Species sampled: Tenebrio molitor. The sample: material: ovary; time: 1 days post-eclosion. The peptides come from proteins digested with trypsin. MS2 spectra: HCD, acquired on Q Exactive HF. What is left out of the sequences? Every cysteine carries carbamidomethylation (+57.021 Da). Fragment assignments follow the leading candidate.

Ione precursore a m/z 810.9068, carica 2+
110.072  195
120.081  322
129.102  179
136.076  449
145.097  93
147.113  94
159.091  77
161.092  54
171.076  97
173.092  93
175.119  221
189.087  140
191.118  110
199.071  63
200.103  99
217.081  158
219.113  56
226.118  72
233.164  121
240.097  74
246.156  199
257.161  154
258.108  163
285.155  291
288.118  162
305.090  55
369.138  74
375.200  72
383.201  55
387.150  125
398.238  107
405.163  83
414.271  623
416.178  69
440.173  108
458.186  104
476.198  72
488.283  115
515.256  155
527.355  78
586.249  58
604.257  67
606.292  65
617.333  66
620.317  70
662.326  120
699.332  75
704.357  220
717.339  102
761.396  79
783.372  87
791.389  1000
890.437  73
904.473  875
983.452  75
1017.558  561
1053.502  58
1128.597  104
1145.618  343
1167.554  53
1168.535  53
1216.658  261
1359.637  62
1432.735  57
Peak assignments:
175.119 → y_1
246.156 → y_2
375.200 → y_3
488.283 → y_4
704.357 → y_6
791.389 → y_7
904.473 → y_8
1017.558 → y_9
1145.618 → y_10
1216.658 → y_11
1432.735 → y_13
189.087 → b_2
405.163 → b_4
476.198 → b_5
604.257 → b_6
717.339 → b_7
1128.597 → y_10-NH3
171.076 → b_2-H2O
258.108 → b_3-H2O
387.150 → b_4-H2O
458.186 → b_5-H2O
586.249 → b_6-H2O
699.332 → b_7-H2O
161.092 → a_2
199.071 → internal SE-H2O
200.103 → internal AQ
217.081 → internal SE
288.118 → internal SEA
416.178 → internal SEAQ
Candidate: STSEAQLISSELEAR
Probability: 0.99
Modifications: none | Molecular formula: C66H113N19O28 | Monoisotopic mass: 1619.8002 Da | Precursor error: -0.7 ppm | Share of listed intensity explained: 56% | Bond coverage: 11 of 14 | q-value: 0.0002 | Source protein: Uncharacterized protein (GEV33_005291, A0A8J6HN71) | Location: 552-566 | Taxon: Tenebrio molitor | Residues the ladder does not order: S1-T2, S3-E4, S10-E11